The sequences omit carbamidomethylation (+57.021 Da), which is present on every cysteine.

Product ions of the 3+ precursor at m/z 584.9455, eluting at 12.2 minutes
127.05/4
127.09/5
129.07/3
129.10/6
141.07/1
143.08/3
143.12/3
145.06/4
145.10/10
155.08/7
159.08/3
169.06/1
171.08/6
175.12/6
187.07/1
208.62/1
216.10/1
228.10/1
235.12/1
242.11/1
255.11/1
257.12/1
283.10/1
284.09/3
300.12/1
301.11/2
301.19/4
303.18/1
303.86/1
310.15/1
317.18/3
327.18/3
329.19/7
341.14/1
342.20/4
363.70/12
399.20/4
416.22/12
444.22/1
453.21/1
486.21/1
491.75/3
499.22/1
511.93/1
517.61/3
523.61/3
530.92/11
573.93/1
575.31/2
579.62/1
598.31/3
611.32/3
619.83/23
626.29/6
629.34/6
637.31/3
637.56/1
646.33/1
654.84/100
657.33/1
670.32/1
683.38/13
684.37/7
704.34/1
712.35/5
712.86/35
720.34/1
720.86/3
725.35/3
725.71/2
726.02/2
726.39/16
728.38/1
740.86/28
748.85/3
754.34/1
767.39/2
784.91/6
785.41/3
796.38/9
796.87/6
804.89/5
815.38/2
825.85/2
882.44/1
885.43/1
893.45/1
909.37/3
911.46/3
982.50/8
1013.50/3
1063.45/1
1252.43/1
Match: GSQGDP[+15.9949]GRP[+15.9949]GEPGLP[+15.9949]GAR
Match probability: 0.75
Other candidates: something else (confidence 0.25)
Neutral mass: 1751.815 Da
Fragment matches:
m/z 654.84: y13^2
m/z 740.86: y15^2
m/z 683.38: y7
m/z 416.22: y4
m/z 796.38: y16-17^2
m/z 982.50: y10
m/z 155.08: int(PG)
m/z 175.12: y1
m/z 171.08: int(P[+15.9949]G)
m/z 626.29: int(P[+15.9949]GRP[+15.9949]GE)
m/z 712.35: y14^2
m/z 127.09: int(PG-28)
m/z 804.89: y16^2
m/z 127.05: b2-18
m/z 145.06: b2
m/z 399.20: y4-17
m/z 342.20: y7^2
m/z 159.08: int(GE-28)
m/z 598.31: y12^2
m/z 491.75: y10^2
m/z 143.08: int(P[+15.9949]G-28)
m/z 129.07: int(GA)
m/z 327.18: int(P[+15.9949]GR)
m/z 301.11: int(QGD)
m/z 187.07: int(GE)
m/z 208.62: y4^2
m/z 646.33: y13-17^2
m/z 300.12: int(P[+15.9949]GE)
m/z 169.06: int(GE-18)
m/z 341.14: int(GEPG)
m/z 216.10: int(SQ)
m/z 303.18: y3
m/z 754.34: b16^2
m/z 255.11: b3-18
m/z 242.11: int(P[+15.9949]GA)

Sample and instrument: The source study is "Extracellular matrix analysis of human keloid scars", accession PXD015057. Sample organism: Homo sapiens. Experimental condition: material: dermis (de-epithelialized skin); extract: 4 M guanidine hydrochloride (integral ECM fraction). Digestion was done with trypsin. Mass spectrometer: Q Exactive.